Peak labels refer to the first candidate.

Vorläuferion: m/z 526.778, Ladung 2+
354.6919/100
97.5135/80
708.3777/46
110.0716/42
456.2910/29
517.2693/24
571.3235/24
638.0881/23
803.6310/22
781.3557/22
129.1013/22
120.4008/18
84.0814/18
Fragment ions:
456.2910,y4
571.3235,y5 +D
708.3777,y6 +H
354.6919,y6++
110.0716,imm. H
Best hit: TSGVHDIAPR - 0.90
PTMs: none
Chemical formula: C44H73N15O15
Cleavages seen: 3 of 9
Measured neutral mass: 1051.541 Da

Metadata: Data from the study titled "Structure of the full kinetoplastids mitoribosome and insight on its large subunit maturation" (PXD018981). The study covers Leishmania tarentolae and Trypanosoma cruzi cruzi. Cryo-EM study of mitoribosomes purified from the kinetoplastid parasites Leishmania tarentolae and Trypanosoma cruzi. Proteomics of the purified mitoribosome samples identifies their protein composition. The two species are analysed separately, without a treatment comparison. Proteins were cut into peptides with trypsin. Recorded on Q Exactive.